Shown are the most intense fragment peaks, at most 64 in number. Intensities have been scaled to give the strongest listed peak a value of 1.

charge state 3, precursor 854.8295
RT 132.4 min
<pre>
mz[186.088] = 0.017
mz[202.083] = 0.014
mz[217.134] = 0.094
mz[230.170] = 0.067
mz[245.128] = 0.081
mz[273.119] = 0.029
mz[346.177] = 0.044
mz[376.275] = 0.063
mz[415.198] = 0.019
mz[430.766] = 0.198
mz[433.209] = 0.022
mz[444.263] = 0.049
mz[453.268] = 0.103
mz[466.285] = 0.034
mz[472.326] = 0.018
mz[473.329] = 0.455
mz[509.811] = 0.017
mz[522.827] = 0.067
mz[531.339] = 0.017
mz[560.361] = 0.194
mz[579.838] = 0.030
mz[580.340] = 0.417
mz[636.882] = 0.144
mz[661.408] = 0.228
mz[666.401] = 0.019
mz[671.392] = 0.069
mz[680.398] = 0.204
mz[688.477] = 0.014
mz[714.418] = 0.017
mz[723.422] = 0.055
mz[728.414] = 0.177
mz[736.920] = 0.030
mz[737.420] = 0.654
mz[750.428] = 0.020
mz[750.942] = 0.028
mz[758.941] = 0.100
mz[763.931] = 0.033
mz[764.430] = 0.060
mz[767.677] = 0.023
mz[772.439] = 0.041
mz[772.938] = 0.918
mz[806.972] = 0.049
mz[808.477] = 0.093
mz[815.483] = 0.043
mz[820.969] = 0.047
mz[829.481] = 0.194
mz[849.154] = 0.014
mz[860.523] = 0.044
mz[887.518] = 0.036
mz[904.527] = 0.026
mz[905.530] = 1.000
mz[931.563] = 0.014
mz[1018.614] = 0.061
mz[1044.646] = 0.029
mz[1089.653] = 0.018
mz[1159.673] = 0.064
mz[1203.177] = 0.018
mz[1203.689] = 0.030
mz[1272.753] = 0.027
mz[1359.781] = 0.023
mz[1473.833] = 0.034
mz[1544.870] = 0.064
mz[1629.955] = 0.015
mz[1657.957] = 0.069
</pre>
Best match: (tmt)-TK(tmt)GDAIDLSNALPFTSPK(tmt) (confident, 99%)
Modified residues: a TMT 6/10/11-plex tag on the N-terminus, a TMT 6/10/11-plex tag on K2 and a TMT 6/10/11-plex tag on K18; Chemical formula: C107[13C]12H195N24[15N]3O34; Calculated mass: 2561.4673 Da; Share of listed intensity explained: 92%; Cleavages seen: 15 of 17; Precursor neutral mass: 2561.467 Da; Order taken from the database: T1-K2, G3-D4
Ions assigned:
| m/z | ion |
|---|---|
| 186.088 | internal NA |
| 202.083 | internal SN |
| 217.134 | internal PF-CO |
| 230.170 | intact tag |
| 245.128 | internal PF |
| 273.119 | internal SNA |
| 346.177 | internal PFT |
| 376.275 | y1 |
| 430.766 | b4^2 |
| 433.209 | internal PFTS |
| 444.263 | y6-H2O^2 |
| 453.268 | y6^2 |
| 466.285 | b5^2 |
| 473.329 | y2 |
| 509.811 | y7^2 |
| 522.827 | b6^2 |
| 560.361 | y3 |
| 580.340 | b7^2 |
| 636.882 | b8^2 |
| 661.408 | y4 |
| 671.392 | b9-H2O^2 |
| 680.398 | b9^2 |
| 688.477 | b2 |
| 728.414 | b10-H2O^2 |
| 737.420 | b10^2 |
| 763.931 | b11-H2O^2 |
| 764.430 | b11-NH3^2 |
| 772.938 | b11^2 |
| 808.477 | y5 |
| 820.969 | b12-NH3^2 |
| 829.481 | b12^2 |
| 849.154 | parent-NH3^3 |
| 860.523 | b4 |
| 887.518 | y6-H2O |
| 905.530 | y6 |
| 931.563 | b5 |
| 1018.614 | y7 |
| 1044.646 | b6 |
| 1089.653 | y8 |
| 1159.673 | b7 |
| 1203.689 | y9 |
| 1272.753 | b8 |
| 1359.781 | b9 |
| 1473.833 | b10 |
| 1544.870 | b11 |
| 1629.955 | a12 |
| 1657.957 | b12 |

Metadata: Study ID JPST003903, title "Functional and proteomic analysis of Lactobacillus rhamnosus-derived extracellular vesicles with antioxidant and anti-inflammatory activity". The sample is from Lacticaseibacillus rhamnosus. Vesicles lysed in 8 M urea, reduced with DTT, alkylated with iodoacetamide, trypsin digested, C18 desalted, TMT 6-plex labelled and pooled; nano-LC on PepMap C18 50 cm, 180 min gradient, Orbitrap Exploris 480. Conditions of this sample: strain: BS-Pro-8 (KCTC 15876BP); material: bacterial vesicles (extracellular vesicles and cell-derived vesicles, pooled); method: TMT 6-plex, nano-LC C18, Orbitrap Exploris 480; tmt channels: extracellular vesicles and cell-derived vesicles. Proteins were digested with trypsin. Fragmentation: HCD.